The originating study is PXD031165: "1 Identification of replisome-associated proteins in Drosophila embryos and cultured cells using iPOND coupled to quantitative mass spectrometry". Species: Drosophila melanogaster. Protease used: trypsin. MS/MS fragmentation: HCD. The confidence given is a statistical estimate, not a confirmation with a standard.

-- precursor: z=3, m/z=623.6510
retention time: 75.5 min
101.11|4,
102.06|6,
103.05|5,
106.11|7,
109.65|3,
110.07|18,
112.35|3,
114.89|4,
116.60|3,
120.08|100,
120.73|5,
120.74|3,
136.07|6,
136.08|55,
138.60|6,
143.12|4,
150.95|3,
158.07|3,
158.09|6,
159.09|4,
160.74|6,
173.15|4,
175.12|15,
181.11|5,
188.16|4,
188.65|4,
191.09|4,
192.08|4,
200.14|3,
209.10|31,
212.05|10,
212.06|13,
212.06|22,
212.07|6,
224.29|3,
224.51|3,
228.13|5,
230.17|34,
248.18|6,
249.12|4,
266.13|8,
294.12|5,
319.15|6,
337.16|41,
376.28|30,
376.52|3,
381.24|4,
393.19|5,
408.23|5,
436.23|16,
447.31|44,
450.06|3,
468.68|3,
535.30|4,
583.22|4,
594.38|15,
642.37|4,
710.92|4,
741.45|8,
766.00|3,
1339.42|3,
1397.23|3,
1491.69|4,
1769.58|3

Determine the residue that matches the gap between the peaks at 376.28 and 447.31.
The two peaks differ by 71.03; this matches alanine (A), residue mass 71.04.

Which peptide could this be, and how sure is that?
1. AHQVVEDGYEFFAK(tmt) 0.99

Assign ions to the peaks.
m/z 102.06: immonium E
m/z 110.07: immonium H
m/z 120.08: immonium F
m/z 136.08: immonium Y
m/z 181.11: a2
m/z 191.09: b2-H2O
m/z 200.14: int QV-CO
m/z 209.10: b2
m/z 228.13: int QV
m/z 230.17: cleaved tag
m/z 266.13: int HQ
m/z 319.15: b3-H2O
m/z 337.16: b3
m/z 376.28: y1
m/z 408.23: a4
m/z 436.23: b4
m/z 447.31: y2
m/z 535.30: b5
m/z 594.38: y3
m/z 741.45: y4

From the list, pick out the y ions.
y1, y2, y3 and y4.

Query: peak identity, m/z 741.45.
Peak m/z 741.45 -> y4: the last 4 residues (FFAK), charge 1+.

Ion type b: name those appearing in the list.
b2, b3, b4 and b5.

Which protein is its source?
Serine/threonine-protein phosphatase alpha-1 isoform (Pp1alpha-96A, P48461), residues 245 to 258 (not unique: other genes encoding it, 6).